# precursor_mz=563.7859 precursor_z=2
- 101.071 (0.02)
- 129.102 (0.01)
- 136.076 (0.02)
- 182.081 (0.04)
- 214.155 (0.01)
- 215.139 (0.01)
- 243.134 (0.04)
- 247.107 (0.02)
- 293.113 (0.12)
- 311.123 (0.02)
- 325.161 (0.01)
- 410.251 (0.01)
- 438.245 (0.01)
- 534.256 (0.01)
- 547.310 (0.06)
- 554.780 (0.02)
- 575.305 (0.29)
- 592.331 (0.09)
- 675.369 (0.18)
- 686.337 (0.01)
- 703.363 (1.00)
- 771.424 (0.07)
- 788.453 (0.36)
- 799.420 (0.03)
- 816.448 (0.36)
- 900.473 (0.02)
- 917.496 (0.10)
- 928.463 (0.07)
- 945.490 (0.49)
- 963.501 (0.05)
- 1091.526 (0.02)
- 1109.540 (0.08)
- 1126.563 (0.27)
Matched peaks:
182.081 y1+ +Y
311.123 y2+ +E
325.161 b3+ +[Gln->pyro-Glu]-QGR
438.245 b4+ +I
575.305 b5+ +H
703.363 b6+ +Q
816.448 b7+ +I
945.490 b8+ +E
293.113 y2-H2O+
534.256 y4-H2O+
686.337 b6-NH3+
799.420 b7-NH3+
928.463 b8-NH3+
410.251 a4+
547.310 a5+
675.369 a6+
788.453 a7+
917.496 a8+
554.780 precursor-H2O++
1126.563 precursor+
215.139 int IE-CO
243.134 int IE
101.071 immonium Q
136.076 immonium Y
Potential peptides:
#1 [Gln->pyro-Glu]-QGRIHQIEY - 0.99
Mods: cyclisation to pyroglutamate on the N-terminus | Calculated mass: 1125.5567 Da | Error: +0.5 ppm | Intensity explained: 91% | Backbone bonds with an ion: 6 of 8 | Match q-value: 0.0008 | Order taken from the database: Q1-R3

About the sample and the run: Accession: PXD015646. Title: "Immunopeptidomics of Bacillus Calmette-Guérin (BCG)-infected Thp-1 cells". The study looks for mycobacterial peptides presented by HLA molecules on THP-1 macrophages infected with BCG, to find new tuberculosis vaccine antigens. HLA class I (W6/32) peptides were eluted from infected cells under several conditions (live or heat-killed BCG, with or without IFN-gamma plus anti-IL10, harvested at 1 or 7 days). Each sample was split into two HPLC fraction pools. The sample: organism: Homo sapiens infected with Mycobacterium bovis BCG; strain: THP-1; material: macrophage-like cells (PMA-differentiated); treatment: infection with BCG-GFP; extract: HLA class I-bound peptides (W6/32 immunoprecipitation); fraction: pooled even HPLC fractions. The spectra come from peptides that were not subjected to protease digestion. What were the spectra measured on? Orbitrap Fusion Lumos.